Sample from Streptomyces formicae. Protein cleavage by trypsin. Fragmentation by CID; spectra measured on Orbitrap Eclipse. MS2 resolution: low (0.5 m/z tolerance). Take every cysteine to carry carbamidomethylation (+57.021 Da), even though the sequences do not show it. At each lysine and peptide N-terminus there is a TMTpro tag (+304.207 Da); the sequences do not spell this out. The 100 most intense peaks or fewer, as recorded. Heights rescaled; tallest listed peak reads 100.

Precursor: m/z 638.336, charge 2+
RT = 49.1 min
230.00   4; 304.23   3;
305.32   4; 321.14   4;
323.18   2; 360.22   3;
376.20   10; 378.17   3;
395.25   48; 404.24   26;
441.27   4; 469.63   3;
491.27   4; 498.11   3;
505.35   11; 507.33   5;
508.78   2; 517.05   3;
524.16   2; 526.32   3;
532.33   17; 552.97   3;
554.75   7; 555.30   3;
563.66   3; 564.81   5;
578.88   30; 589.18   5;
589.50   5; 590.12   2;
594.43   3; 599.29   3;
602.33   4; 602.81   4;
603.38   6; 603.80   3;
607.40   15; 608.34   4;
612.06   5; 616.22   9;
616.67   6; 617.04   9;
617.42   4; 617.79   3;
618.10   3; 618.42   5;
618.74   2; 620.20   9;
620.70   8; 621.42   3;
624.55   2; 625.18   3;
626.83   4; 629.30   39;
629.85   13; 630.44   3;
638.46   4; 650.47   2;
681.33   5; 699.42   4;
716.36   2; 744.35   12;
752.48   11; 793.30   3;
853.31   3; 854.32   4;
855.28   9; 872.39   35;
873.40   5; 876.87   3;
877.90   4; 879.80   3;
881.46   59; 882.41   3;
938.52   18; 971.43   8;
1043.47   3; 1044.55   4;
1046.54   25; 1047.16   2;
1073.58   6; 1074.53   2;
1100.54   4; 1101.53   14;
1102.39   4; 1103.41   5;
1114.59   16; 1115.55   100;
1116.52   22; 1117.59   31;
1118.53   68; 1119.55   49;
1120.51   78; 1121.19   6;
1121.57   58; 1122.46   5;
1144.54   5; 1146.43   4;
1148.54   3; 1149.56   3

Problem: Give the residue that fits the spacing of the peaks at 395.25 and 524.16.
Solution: The peaks are 128.91 apart, matching glutamate (E) with residue mass 129.04.

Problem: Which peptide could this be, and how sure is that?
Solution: VQGYEGYR
Confidence: 0.99

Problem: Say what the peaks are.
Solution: 321.14 y2-NH3; 376.20 a1; 378.17 y3-NH3; 395.25 y3; 404.24 b1; 524.16 y4; 532.33 b2; 589.50 b3; 629.30 parent-H2O++; 744.35 y6; 752.48 b4; 855.28 y7-NH3; 872.39 y7; 873.40 y7 isotope; 881.46 b5; 882.41 b5 isotope; 938.52 b6; 1073.58 a7; 1101.53 b7; 1102.39 b7 isotope

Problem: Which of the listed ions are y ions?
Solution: y3, y4, y6 and y7.

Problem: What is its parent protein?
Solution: DUF3068 domain-containing protein (KY5_2489, A0A291Q7P8), residues 173 to 180.

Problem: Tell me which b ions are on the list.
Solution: b1, b2, b3, b4, b5, b6 and b7.